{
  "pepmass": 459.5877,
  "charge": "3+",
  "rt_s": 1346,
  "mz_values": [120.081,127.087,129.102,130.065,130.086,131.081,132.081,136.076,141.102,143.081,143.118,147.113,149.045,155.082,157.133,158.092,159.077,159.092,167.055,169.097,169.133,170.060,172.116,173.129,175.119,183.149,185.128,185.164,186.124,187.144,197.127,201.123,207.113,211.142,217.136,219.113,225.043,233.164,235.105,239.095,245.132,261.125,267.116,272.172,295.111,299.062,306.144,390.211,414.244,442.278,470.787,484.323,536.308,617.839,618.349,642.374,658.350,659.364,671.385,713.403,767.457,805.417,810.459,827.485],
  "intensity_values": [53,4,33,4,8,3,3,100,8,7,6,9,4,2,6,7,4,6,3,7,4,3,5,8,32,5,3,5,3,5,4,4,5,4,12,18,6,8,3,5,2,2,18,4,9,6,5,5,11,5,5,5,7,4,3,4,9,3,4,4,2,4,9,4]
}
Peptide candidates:
  AAYMLPALRSGAR: firm, 99%
Elemental formula: C60H101N19O16S | Precursor error: +1.3 ppm | Intensity explained: 37% | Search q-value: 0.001 | Residues the ladder does not order: P6-R9, S10-A12
Assignments:
136.076  immonium Y
175.119  y1
414.244  y8^2
810.459  y8-NH3
143.081  b2
158.092  y1-NH3
536.308  y10^2
470.787  y9^2
306.144  b3
390.211  y4
617.839  y11^2
642.374  y6-NH3
713.403  y7-NH3
827.485  y8

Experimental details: Experimental condition: organism: polyphosphate accumulating organism enrichment (Ca. Accumulibacter, Dechloromonas); material: extracellular polymeric substances of enrichment biomass; treatment: 13C-acetate labelling; medium: mineral medium with acetate and yeast extract; setting: anaerobic-aerobic sequencing batch reactor, end of aerobic phase; extract: alkaline EPS extraction (0.1 M NaOH, 80 °C). Proteolysis: trypsin. Peptides were fragmented with HCD and the spectra were recorded on Q Exactive.